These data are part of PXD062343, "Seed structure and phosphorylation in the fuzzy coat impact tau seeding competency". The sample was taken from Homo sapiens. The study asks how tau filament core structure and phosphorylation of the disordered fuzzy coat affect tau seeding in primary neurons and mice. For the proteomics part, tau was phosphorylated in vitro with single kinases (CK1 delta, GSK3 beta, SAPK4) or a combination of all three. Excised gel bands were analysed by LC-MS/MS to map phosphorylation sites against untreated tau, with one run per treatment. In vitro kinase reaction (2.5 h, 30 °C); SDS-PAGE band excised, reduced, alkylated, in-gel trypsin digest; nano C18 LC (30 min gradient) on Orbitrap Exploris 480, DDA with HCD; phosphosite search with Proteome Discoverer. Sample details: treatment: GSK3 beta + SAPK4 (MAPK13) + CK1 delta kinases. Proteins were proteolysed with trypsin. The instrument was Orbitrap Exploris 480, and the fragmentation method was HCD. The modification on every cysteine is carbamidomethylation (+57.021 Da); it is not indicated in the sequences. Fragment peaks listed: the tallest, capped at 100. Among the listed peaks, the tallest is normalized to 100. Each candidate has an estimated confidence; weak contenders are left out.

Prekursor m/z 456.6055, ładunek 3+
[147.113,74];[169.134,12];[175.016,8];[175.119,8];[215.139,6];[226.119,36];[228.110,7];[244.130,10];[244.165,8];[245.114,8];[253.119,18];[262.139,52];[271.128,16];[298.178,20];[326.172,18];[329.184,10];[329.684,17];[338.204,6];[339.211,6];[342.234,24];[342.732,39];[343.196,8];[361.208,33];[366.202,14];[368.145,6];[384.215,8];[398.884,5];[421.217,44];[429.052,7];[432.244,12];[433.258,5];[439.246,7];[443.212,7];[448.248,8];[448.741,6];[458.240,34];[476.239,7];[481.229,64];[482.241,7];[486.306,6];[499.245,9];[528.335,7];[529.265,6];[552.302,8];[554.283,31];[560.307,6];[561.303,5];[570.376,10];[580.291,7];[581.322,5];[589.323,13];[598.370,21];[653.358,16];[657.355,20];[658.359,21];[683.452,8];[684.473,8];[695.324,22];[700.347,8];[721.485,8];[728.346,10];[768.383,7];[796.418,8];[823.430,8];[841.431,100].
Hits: no peptide assigned
Neutral mass: 1366.795 Da